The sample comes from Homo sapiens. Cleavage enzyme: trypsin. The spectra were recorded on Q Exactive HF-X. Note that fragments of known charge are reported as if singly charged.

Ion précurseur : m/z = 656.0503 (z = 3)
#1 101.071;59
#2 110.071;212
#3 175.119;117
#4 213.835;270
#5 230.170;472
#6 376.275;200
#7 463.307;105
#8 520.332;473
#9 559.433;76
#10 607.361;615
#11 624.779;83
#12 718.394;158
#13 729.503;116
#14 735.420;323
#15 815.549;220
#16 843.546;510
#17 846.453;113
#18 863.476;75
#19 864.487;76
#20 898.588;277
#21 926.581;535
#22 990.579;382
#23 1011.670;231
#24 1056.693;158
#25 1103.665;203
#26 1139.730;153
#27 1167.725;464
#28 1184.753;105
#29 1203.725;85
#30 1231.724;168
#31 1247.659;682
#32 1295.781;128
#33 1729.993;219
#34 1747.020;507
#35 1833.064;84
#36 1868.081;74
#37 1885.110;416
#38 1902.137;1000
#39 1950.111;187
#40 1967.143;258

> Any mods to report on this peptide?
Yes, it carries a TMT 6/10/11-plex tag on the N-terminus, a TMT 6/10/11-plex tag on K1, oxidation on M5 and a TMT 6/10/11-plex tag on K12.

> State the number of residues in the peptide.
The peptide has 12 residues.

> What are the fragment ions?
101.071 (imm. Q), 230.170 (whole tag), 376.275 (y1), 463.307 (y2), 520.332 (y3), 559.433 (a1), 607.361 (y4), 718.394 (y5-NH3), 729.503 (b3), 735.420 (y5), 815.549 (a4), 843.546 (b4), 846.453 (y6-NH3), 863.476 (y6), 864.487 (y6 13C), 926.581 (b5-CH4SO), 990.579 (b5), 1103.665 (b6), 1167.725 (b7-CH4SO), 1203.725 (a7), 1231.724 (b7), 1295.781 (b8-CH4SO)

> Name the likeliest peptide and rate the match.
[+229.1629]-K[+229.1629]AANM[+15.9949]LQQSGSK[+229.1629] (confidence 0.99)

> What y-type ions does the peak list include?
y1, y2, y3, y4, y5 and y6.

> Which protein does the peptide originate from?
ATP-dependent DNA helicase Q1 (RECQL, P46063), residues 626 to 637.